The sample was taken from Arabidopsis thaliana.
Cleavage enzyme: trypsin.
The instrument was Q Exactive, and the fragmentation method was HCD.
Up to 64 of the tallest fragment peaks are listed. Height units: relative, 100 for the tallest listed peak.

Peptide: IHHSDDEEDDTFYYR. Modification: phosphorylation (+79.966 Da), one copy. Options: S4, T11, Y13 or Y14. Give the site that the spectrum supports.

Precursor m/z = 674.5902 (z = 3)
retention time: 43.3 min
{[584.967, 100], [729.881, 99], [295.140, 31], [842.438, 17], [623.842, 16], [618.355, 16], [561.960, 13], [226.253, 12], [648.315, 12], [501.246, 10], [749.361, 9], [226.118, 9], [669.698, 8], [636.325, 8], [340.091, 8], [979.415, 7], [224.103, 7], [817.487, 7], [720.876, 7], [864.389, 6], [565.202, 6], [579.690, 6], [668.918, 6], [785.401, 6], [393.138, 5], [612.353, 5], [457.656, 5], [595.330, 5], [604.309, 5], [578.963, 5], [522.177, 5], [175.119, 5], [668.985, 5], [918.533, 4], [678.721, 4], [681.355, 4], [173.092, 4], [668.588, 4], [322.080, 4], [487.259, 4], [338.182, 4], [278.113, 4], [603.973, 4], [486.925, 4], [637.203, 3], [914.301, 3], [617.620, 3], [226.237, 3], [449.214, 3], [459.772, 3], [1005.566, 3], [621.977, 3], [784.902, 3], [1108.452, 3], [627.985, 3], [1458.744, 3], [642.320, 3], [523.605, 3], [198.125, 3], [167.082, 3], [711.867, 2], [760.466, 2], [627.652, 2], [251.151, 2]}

The answer is S4, corresponding to IHHS(ph)DDEEDDTFYYR. Ion(s) y5 at 749.361, y6 at 864.389 and y7 at 979.415: match for S4, no match for T11. ion(s): y3 at 501.246, y4 at 648.315 and y5 at 749.361 | fits: S4 | does not fit: Y13. Supporting ion data: y3 at 501.246, y4 at 648.315 and y5 at 749.361. Fit: S4, not Y14.

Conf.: near certain, 99%
Ions assigned: [(648.32, "y4"), (501.25, "y3"), (749.36, "y5"), (979.42, "y7"), (864.39, "y6"), (579.69, "b9++"), (668.92, "precursor-NH3+++"), (393.14, "b6++"), (457.66, "b7++"), (522.18, "b8++"), (175.12, "y1"), (678.72, "b11-H2O++"), (668.59, "precursor-H2O+++"), (338.18, "y2"), (637.20, "b10++"), (914.30, "b7"), (1108.45, "y8"), (251.15, "b2")]